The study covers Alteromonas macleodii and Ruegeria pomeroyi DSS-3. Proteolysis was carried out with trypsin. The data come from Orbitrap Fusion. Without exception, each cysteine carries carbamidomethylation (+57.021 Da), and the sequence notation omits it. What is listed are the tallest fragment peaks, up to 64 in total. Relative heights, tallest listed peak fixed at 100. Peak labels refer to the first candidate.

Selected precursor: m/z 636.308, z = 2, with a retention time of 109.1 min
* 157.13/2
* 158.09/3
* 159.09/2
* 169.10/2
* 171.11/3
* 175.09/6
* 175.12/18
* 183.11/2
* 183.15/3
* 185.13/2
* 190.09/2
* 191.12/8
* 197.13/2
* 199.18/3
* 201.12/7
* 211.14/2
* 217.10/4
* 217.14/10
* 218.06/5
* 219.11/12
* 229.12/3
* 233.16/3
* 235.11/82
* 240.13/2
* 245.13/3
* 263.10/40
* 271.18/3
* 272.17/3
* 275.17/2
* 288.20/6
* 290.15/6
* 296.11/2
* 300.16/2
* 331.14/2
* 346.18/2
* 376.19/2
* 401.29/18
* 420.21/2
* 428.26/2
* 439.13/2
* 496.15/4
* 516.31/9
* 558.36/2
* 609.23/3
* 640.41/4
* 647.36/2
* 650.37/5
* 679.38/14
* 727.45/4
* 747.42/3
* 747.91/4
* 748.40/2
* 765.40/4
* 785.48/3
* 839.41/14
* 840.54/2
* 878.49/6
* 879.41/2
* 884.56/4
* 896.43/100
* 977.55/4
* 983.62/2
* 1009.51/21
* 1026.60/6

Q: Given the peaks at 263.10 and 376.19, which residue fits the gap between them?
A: Delta = 113.09; match: leucine or isoleucine (L/I) (residue mass 113.08).

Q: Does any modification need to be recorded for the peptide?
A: Modifications to report: none.

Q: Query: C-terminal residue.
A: Arginine, symbol R.

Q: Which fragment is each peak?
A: y1-NH3 158.09; internal-IG 171.11; y1 175.12; internal-DI-CO 201.12; internal-GC 218.06; internal-DI 229.12; a2 235.11; b2 263.10; y2-NH3 271.18; y2 288.20; internal-IGC 331.14; b3 376.19; y3 401.29; y6++ 420.21; internal-CYD 439.13; internal-GCYD 496.15; y4 516.31; y5 679.38; y6 839.41; y7-NH3 879.41; y7 896.43; y8 1009.51

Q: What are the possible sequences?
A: DFIGCYDILR
Posterior probability: 99%
Close rivals: none found